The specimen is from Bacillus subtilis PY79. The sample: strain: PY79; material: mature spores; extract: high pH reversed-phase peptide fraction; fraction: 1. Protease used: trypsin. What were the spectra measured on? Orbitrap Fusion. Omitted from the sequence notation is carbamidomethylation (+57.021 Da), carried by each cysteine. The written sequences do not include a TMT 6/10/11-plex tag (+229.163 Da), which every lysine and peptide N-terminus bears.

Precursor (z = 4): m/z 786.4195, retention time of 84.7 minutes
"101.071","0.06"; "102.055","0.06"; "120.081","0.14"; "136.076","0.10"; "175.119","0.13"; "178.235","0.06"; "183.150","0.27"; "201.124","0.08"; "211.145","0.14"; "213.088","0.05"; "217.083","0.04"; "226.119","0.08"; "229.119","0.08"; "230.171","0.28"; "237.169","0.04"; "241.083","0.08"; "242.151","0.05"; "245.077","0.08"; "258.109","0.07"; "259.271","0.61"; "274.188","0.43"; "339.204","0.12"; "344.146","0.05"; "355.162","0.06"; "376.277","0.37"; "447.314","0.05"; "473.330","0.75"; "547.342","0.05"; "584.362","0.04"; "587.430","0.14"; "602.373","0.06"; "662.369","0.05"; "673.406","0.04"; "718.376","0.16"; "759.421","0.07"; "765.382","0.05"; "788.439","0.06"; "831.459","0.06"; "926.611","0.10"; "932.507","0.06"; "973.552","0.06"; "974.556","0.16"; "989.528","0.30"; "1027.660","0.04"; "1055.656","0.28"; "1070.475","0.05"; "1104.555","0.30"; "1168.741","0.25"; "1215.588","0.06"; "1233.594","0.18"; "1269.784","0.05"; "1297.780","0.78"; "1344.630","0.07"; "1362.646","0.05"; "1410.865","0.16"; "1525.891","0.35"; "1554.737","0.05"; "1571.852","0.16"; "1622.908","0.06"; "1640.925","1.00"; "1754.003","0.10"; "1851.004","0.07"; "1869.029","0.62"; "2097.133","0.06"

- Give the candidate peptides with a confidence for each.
  KPLEELELDDLDLDEEDAEPK (99%)

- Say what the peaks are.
  376.277 y1, 473.330 y2, 237.169 y2^2, 602.373 y3, 673.406 y4, 788.439 y5, 587.430 b1, 926.611 b4, 1055.656 b5, 1168.741 b6, 1297.780 b7, 1410.865 b8, 1525.891 b9, 1640.925 b10, 1754.003 b11, 1869.029 b12, 2097.133 b14, 584.362 y3-18, 1622.908 b10-18, 1027.660 a5, 1269.784 a7, 183.150 internal-PL-28, 201.124 internal-LD-28, 211.145 internal-PL, 217.083 internal-DE-28, 229.119 internal-LD, 245.077 internal-DE, 344.146 internal-LDD, 102.055 imm E, 230.171 tag ion

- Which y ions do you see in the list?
  y1, y2, y3, y4 and y5.

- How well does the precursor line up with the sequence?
  The expected m/z is 786.4179, making the error +2.0 ppm.

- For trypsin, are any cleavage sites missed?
  No site was missed.

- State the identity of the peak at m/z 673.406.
  m/z 673.406: y4, the last 4 residues (AEPK), charge 1+.